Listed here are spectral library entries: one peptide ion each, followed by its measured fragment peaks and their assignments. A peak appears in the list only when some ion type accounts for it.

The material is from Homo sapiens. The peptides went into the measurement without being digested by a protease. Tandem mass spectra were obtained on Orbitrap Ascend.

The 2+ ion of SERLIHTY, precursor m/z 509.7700
> 1018.531 [100] <prec>
> 837.458 [37] <b(7)>
> 819.449 [9] <b(7)-H2O>
> 736.411 [29] <b(6)>
> 708.418 [24] <a(6)>
> 599.353 [17] <b(5)>
> 571.358 [5] <a(5)>
> 486.270 [2] <b(4)>
> 420.189 [3] <y(3)>
> 402.178 [3] <y(3)-H2O>
> 373.183 [2] <b(3)>
> 368.709 [16] <b(6)++>
> 283.129 [14] <y(2)>
> 265.121 [2] <y(2)-H2O>
> 217.082 [2] <b(2)>
> 199.072 [2] <b(2)-H2O>
> 189.088 [4] <a(2)>
> 182.082 [3] <y(1)>
> 136.076 [5] <Y immonium>
> 110.071 [7] <H immonium>
How sure: 99%

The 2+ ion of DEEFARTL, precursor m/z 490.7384
> 748.324 [5] <b(6)>
> 736.400 [100] <y(6)>
> 718.389 [13] <y(6)-H2O>
> 607.357 [89] <y(5)>
> 460.288 [42] <y(4)>
> 389.249 [13] <y(3)>
> 374.119 [10] <b(3)>
> 245.077 [43] <b(2)>
> 233.150 [5] <y(2)>
> 217.082 [81] <a(2)>
> 120.081 [48] <F immonium>
How sure: 99%